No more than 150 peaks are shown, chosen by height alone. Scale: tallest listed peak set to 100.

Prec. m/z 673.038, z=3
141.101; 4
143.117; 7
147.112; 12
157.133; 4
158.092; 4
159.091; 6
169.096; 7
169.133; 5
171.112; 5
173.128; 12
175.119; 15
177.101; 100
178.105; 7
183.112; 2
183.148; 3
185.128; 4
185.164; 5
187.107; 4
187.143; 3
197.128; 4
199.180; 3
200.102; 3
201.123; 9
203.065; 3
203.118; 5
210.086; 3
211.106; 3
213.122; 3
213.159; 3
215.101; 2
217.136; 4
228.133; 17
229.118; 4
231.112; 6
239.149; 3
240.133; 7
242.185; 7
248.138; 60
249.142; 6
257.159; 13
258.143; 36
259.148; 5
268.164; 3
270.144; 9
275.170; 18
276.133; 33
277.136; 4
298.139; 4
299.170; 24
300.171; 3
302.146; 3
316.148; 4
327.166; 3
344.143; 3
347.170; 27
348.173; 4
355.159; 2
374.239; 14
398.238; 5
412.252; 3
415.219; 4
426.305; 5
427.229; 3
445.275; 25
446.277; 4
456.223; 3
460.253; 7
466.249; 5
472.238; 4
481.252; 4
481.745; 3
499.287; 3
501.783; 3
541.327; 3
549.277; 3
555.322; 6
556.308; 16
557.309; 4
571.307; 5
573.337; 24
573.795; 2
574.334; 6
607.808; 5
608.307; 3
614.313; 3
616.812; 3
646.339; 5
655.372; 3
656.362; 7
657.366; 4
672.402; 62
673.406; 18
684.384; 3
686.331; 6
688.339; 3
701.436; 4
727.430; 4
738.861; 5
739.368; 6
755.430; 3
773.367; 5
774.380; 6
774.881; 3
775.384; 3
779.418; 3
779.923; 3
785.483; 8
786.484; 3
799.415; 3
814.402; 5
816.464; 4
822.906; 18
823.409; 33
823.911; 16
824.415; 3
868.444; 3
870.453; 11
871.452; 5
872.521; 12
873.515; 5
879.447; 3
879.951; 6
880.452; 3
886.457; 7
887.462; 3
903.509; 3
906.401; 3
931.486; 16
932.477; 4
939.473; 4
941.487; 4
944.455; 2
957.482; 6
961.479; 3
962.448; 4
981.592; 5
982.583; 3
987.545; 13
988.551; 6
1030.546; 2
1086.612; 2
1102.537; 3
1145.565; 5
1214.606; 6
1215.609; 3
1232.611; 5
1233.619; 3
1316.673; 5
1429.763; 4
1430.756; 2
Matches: {"(+57.02)-FAALKLDDVDSIVQAVQK": "70%"}
Observed mass: 2016.092 Da
Fragment annotation:
147.112 → y1
275.170 → y2
374.239 → y3
445.275 → y4
573.337 → y5
785.483 → y7
872.521 → y8
987.545 → y9
1086.612 → y10
1316.673 → y12
1429.763 → y13
779.418 → y14(2+)
276.133 → b2
347.170 → b3
460.253 → b4
701.436 → b6
816.464 → b7
931.486 → b8
466.249 → b8(2+)
1030.546 → b9
1145.565 → b10
1232.611 → b11
616.812 → b11(2+)
257.159 → y2-H2O
258.143 → y2-NH3
556.308 → y5-NH3
655.372 → y6-NH3
1214.606 → b11-H2O
607.808 → b11-H2O(2+)
177.101 → a1
248.138 → a2
143.117 → internal-AV-CO
157.133 → internal-AL-CO
171.112 → internal-AV
173.128 → internal-SI-CO
183.112 → internal-SI-H2O
185.128 → internal-AL
185.164 → internal-IV-CO
187.107 → internal-DV-CO
200.102 → internal-QA
201.123 → internal-SI
203.065 → internal-DS
213.159 → internal-IV
215.101 → internal-DV
228.133 → internal-VQ
229.118 → internal-LD
242.185 → internal-LK
298.139 → internal-DSI-H2O
299.170 → internal-VQA
316.148 → internal-DSI
344.143 → internal-LDD
398.238 → internal-VQAV
412.252 → internal-IVQA
415.219 → internal-VDSI
426.305 → internal-ALKL
427.229 → internal-QAVQ
472.238 → internal-KLDD
178.105 → a1 13C
249.142 → a2 13C
259.148 → y2-NH3 13C
277.136 → b2 13C
300.171 → internal-VQA 13C
348.173 → b3 13C
446.277 → y4 13C
557.309 → y5-NH3 13C
608.307 → b11-H2O(2+) 13C
779.923 → y14(2+) 13C
786.484 → y7 13C
988.551 → y9 13C
1215.609 → b11-H2O 13C
1233.619 → b11 13C
1430.756 → y13 13C

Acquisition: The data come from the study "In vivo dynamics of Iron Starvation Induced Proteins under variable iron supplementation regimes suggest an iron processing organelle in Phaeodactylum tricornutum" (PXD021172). The sample originates from Phaeodactylum tricornutum. Conditions of this sample: material: cells. Cleavage enzyme: trypsin. Source instrument: Q Exactive Plus.